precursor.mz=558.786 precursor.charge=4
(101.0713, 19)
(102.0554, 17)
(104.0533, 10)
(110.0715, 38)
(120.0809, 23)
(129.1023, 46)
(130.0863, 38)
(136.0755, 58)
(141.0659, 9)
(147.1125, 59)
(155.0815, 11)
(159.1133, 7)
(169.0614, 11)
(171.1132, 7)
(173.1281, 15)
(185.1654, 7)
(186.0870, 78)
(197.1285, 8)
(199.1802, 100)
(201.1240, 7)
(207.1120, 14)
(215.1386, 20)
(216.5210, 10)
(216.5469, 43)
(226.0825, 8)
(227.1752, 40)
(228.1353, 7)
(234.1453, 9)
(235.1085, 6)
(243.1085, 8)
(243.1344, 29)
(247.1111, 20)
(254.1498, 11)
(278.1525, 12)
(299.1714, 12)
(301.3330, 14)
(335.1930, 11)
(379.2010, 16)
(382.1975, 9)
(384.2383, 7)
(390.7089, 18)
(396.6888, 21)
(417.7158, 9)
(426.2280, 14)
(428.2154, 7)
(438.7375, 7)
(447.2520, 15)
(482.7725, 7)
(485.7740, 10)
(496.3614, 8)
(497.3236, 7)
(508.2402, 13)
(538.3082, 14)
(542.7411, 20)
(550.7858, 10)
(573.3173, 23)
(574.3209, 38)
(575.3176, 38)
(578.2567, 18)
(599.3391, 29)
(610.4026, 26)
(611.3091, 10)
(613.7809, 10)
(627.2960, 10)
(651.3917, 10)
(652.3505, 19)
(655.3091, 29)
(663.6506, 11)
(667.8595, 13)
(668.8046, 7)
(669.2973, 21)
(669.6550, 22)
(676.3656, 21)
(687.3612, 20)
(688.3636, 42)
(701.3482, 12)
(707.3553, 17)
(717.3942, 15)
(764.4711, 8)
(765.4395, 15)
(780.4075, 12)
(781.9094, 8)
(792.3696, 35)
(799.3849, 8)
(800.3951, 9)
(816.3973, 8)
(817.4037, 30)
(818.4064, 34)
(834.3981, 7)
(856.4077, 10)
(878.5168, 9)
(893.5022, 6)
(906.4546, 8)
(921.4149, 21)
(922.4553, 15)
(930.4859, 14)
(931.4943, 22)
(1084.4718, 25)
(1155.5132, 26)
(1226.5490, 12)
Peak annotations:
147.1125,y1
278.1525,y2
379.2010,y3
508.2402,y4
655.3091,y5
792.3696,y6
396.6888,y6(2+)
921.4149,y7
1084.4718,y8
542.7411,y8(2+)
1155.5132,y9
578.2567,y9(2+)
1226.5490,y10
613.7809,y10(2+)
227.1752,b2
496.3614,b4
610.4026,b5
764.4711,b7
878.5168,b8
129.1023,y1-H2O
130.0863,y1-NH3
668.8046,y11-H2O(2+)
669.2973,y11-NH3(2+)
780.4075,b14-H2O(2+)
199.1802,a2
101.0713,imm(Q)
102.0554,imm(E)
104.0533,imm(M)
110.0715,imm(H)
120.0809,imm(F)
136.0755,imm(Y)
Interpretation: ILLRNPGNQAAYEHFETMK (near certain, 99%)
Elemental formula: C99H154N28O29S; Intensity explained: 43%; Bonds covered: 15 of 18; Source protein: Vinculin (Vcl, Q64727); Location: 681-699; Organism: Mus musculus
Further peaks fit a co-eluting peptide: ANLENPMRLG (2+, m/z 557.79): b2 186.0870, b3 299.1714, b4 428.2154, y5 573.3173, y6 687.3612, y7 816.3973

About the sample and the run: The sample originates from Mus musculus. Experimental condition: strain: C57BL/10J; extract: SDS lysate, MED FASP LysC and trypsin digest. enzyme=trypsin. Spectra were acquired by HCD fragmentation; the instrument was Q Exactive HF.